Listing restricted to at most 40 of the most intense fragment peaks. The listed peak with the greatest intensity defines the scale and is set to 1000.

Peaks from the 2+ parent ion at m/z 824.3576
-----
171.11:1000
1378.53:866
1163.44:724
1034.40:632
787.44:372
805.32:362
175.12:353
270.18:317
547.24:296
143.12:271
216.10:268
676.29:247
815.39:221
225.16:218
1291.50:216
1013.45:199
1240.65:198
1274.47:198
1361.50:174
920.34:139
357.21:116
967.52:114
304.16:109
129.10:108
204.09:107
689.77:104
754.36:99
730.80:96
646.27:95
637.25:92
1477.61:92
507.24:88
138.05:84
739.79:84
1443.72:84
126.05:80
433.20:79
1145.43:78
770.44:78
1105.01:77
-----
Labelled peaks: 143.12 -> a2, 171.11 -> b2, 175.12 -> y1, 216.10 -> internal SQ, 270.18 -> b3, 304.16 -> y2, 357.21 -> b4, 433.20 -> y3, 547.24 -> y4, 637.25 -> y10-H2O++, 676.29 -> y5, 689.77 -> y11++, 730.80 -> y12-NH3++, 805.32 -> y6, 1034.40 -> y8, 1145.43 -> y9-H2O, 1163.44 -> y9, 1274.47 -> y10-NH3, 1291.50 -> y10, 1361.50 -> y11-NH3, 1378.53 -> y11, 1477.61 -> y12
Match: VAVSQENDEENEER
Confidence: almost certain, 99%
Chemical formula: C64H102N20O31
Calculated mass: 1646.7020 Da
Mass error: -0.8 ppm
Order not fixed by the main ion series: V1-A2, N7-D8

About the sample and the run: Taxonomy: Homo sapiens. Precursor fragmentation: HCD.